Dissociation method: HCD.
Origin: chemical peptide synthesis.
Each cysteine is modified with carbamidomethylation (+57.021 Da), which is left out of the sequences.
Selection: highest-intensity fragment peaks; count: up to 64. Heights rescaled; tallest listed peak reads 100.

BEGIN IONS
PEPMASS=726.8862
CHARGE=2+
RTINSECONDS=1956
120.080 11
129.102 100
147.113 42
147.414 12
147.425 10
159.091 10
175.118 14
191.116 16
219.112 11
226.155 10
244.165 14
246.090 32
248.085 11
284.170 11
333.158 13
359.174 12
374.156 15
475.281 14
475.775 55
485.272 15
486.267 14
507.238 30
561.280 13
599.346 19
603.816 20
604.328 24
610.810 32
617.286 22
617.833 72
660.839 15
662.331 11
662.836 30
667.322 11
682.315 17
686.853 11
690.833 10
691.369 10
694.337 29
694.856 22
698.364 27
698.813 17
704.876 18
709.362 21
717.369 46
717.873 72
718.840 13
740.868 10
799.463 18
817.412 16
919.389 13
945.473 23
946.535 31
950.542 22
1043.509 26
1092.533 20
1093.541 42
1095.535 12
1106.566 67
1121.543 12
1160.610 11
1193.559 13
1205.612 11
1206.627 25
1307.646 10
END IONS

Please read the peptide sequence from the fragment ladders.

Converting the precursor at m/z 726.8862 (2+) to neutral mass gives 1451.758 Da.

y series, C-terminal residue first, counted from water plus a proton (19.018):
y1 147.113: +128.095 = K
y2 284.170: +137.057 = H
y4 486.267: +202.097 = a mass that would fit A + M, or T + T
y5 599.346: +113.079 = L/I
y7 799.463: +200.117 = a mass that would fit L/I + S, or T + V
y8 946.535: +147.072 = F
y9 1106.566: +160.031 = C(+57.02)
Last y ion to MH+: 346.20 = unidentified residues

b series read N-terminus first; origin at a proton (1.007):
b2 219.112: +218.105 = a mass that would fit A + F
b4 507.238: +288.126 = a mass that would fit C(+57.02) + K

From b 219.112, y 1106.566 and the neutral mass: 128.09 = K

So far the sequence reads [gap 218.105]KCF[gap 200.117]L[gap 202.097]HK, with masses in place of the unread parts. Leu and Ile weigh the same, so both are written L.

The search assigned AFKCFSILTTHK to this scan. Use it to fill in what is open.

Gap 218.105 -> AF (218.106)
Gap 200.117 -> SI (200.116)
Gap 202.097 -> TT (202.095)
Its calculated mass is 1451.760 Da, and the precursor gives 1451.758.

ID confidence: 99%
Ion assignments: y1-H2O at 129.102; y10(2+) at 617.833; y9 at 1106.566; y1 at 147.113; y8 at 946.535; b4 at 507.238; y5 at 599.346; y7 at 799.463; a2 at 191.116; y4 at 486.267; b2 at 219.112; imm(F) at 120.080; y2 at 284.170; y11(2+) at 691.369